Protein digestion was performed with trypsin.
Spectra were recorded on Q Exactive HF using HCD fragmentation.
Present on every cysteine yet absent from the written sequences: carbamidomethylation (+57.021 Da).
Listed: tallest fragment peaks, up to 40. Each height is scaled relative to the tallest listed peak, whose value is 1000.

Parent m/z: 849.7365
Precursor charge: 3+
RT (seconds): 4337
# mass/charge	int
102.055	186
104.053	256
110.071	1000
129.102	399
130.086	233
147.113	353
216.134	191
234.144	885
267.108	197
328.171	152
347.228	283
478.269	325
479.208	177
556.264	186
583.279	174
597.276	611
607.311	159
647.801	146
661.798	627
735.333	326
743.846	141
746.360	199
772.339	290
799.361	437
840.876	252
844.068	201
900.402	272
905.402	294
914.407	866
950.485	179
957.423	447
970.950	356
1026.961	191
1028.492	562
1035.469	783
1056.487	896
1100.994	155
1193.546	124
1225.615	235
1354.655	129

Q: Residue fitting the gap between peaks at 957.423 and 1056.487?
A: The separation is 99.064, consistent with valine (V) at residue mass 99.068.

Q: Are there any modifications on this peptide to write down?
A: The answer is no.

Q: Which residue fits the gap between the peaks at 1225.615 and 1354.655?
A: The step is 129.040; glutamate (E) has residue mass 129.043 and matches it.

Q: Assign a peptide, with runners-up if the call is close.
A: RGNPMSEQGVHEFQTEIEMLSK (0.99)

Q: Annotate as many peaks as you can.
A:
ion	m/z
imm(E)	102.055
imm(M)	104.053
imm(H)	110.071
y1-H2O	129.102
y1-NH3	130.086
y1	147.113
y2-H2O	216.134
y2	234.144
internal-HE	267.108
b3	328.171
y3	347.228
y4	478.269
b5	556.264
b11²⁺	597.276
y5	607.311
b12²⁺	661.798
b13²⁺	735.333
y12²⁺	746.360
b7	772.339
b14²⁺	799.361
b15-H2O²⁺	840.876
p-NH3³⁺	844.068
b8	900.402
b16-H2O²⁺	905.402
b16²⁺	914.407
y8	950.485
b9	957.423
b17²⁺	970.950
b18-NH3²⁺	1026.961
a10	1028.492
b18²⁺	1035.469
b10	1056.487
b19²⁺	1100.994
b11	1193.546
y10	1225.615
y11	1354.655

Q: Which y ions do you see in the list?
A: y1, y2, y3, y4, y5, y8, y10, y11 and y12.

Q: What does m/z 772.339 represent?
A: Peak m/z 772.339 -> b7: the first 7 residues (RGNPMSE), charge 1+.

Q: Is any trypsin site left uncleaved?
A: The chain stayed uncut after R1, which makes 1.